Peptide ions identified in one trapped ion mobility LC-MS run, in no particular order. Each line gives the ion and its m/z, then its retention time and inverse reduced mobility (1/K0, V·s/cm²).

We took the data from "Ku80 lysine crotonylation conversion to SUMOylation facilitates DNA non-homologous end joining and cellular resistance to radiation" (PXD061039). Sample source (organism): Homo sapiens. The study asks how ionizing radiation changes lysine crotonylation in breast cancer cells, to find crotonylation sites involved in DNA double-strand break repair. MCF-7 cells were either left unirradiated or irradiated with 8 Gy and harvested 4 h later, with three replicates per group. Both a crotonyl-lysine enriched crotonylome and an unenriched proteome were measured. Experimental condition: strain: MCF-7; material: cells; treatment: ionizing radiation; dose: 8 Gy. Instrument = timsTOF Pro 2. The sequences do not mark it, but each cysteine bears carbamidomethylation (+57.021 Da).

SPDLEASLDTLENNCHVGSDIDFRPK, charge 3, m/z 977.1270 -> 1/K0 1.103, RT 56.8 min
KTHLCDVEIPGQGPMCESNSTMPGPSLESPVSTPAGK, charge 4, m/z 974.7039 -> 1/K0 0.935, RT 47.8 min
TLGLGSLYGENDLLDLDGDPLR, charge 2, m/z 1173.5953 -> 1/K0 1.280, RT 81.4 min
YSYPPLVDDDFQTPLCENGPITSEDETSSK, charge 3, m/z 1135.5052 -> 1/K0 1.100, RT 69.4 min
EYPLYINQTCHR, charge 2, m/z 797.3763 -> 1/K0 1.091, RT 21.0 min
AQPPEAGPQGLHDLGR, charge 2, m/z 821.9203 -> 1/K0 1.049, RT 18.2 min
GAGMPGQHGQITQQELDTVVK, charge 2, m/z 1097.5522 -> 1/K0 1.218, RT 30.9 min
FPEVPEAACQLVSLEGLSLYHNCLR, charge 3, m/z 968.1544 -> 1/K0 1.181, RT 79.5 min
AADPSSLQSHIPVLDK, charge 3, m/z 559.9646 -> 1/K0 0.795, RT 38.1 min
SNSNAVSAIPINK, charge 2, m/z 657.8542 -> 1/K0 0.956, RT 20.2 min
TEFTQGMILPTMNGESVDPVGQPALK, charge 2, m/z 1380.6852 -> 1/K0 1.352, RT 70.7 min
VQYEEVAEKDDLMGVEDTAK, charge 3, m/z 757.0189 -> 1/K0 0.920, RT 36.8 min
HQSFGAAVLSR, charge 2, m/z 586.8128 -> 1/K0 0.927, RT 14.4 min
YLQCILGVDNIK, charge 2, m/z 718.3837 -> 1/K0 1.024, RT 50.1 min
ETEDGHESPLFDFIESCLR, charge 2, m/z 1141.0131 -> 1/K0 1.242, RT 79.4 min
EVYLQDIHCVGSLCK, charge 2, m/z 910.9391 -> 1/K0 1.171, RT 37.9 min
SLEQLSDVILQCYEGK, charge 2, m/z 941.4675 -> 1/K0 1.139, RT 72.3 min
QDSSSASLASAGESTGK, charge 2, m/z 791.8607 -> 1/K0 1.026, RT 7.9 min
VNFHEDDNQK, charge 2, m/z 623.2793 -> 1/K0 0.914, RT 0.5 min
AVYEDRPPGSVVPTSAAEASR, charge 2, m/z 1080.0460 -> 1/K0 1.271, RT 24.4 min
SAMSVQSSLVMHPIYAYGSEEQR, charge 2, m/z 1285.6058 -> 1/K0 1.353, RT 49.0 min
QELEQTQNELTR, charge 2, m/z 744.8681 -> 1/K0 0.981, RT 13.8 min
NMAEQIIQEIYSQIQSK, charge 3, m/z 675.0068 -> 1/K0 0.910, RT 86.3 min
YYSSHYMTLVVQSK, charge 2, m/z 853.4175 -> 1/K0 1.113, RT 29.5 min
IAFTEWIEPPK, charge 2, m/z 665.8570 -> 1/K0 0.971, RT 60.4 min
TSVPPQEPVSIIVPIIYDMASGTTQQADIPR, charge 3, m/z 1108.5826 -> 1/K0 1.275, RT 88.4 min
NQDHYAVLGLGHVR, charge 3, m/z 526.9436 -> 1/K0 0.847, RT 20.6 min
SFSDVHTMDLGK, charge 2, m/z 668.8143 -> 1/K0 0.963, RT 22.6 min
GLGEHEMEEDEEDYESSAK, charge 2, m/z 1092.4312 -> 1/K0 1.188, RT 20.2 min
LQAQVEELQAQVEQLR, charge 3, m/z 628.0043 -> 1/K0 0.907, RT 55.2 min
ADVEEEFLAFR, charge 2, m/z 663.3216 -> 1/K0 0.948, RT 58.8 min
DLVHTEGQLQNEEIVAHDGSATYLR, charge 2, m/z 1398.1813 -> 1/K0 1.355, RT 43.1 min
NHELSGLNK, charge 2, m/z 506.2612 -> 1/K0 0.834, RT 0.1 min
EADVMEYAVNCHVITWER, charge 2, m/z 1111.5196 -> 1/K0 1.291, RT 55.8 min
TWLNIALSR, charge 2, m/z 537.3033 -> 1/K0 0.880, RT 52.9 min
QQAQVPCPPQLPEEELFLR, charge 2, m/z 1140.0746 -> 1/K0 1.272, RT 69.8 min
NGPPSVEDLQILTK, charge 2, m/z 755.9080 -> 1/K0 1.025, RT 51.9 min
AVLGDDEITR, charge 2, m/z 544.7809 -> 1/K0 0.894, RT 19.1 min
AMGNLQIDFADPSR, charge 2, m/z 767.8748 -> 1/K0 1.033, RT 49.3 min
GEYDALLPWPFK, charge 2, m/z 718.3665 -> 1/K0 0.986, RT 80.2 min
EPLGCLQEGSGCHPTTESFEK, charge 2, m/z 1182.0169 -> 1/K0 1.249, RT 26.7 min
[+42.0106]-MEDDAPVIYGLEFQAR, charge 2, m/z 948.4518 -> 1/K0 1.261, RT 80.1 min
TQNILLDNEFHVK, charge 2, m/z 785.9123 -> 1/K0 1.097, RT 39.0 min
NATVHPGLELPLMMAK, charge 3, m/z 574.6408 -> 1/K0 0.876, RT 53.9 min
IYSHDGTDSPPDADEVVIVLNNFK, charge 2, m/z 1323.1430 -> 1/K0 1.330, RT 70.9 min
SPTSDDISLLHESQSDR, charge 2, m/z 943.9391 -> 1/K0 1.138, RT 24.5 min
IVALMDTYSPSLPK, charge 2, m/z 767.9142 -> 1/K0 1.041, RT 53.7 min
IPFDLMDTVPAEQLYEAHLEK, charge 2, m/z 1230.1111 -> 1/K0 1.322, RT 75.8 min